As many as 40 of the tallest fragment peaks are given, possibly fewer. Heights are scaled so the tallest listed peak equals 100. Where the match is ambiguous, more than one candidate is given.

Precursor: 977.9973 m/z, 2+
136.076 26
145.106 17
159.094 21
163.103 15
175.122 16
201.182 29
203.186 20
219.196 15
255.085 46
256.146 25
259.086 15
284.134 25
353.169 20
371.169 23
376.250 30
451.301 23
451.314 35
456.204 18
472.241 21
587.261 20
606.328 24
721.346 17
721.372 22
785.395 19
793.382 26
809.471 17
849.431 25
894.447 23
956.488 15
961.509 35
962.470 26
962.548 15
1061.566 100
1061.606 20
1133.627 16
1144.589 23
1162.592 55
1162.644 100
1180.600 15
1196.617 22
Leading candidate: (+304.21)-ATEDQLVTPWSFSVA
Confidence in the match: about even, 45%
Precursor neutral mass: 1953.980 Da
Fragment assignments:
136.076 26 none
145.106 17 none
159.094 21 immonium W
163.103 15 none
175.122 16 none
201.182 29 none
203.186 20 none
219.196 15 none
255.085 46 none
256.146 25 none
259.086 15 none
284.134 25 none
353.169 20 none
371.169 23 none
376.250 30 b1
451.301 23 none
451.314 35 none
456.204 18 none
472.241 21 none
587.261 20 none
606.328 24 none
721.346 17 none
721.372 22 b4
785.395 19 none
793.382 26 y7
809.471 17 none
849.431 25 b5
894.447 23 y8
956.488 15 none
961.509 35 none
962.470 26 none
962.548 15 none
1061.566 100 b7
1061.606 20 none
1133.627 16 none
1144.589 23 none
1162.592 55 none
1162.644 100 b8
1180.600 15 none
1196.617 22 none

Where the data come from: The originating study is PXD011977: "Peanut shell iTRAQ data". Species: Arachis hypogaea. Sample details: run type: fraction series; material: shell; extract: high-pH reversed-phase peptide fraction; itraq channels: mixed treatment conditions. The proteins underwent trypsin digestion. Source instrument: TripleTOF 5600.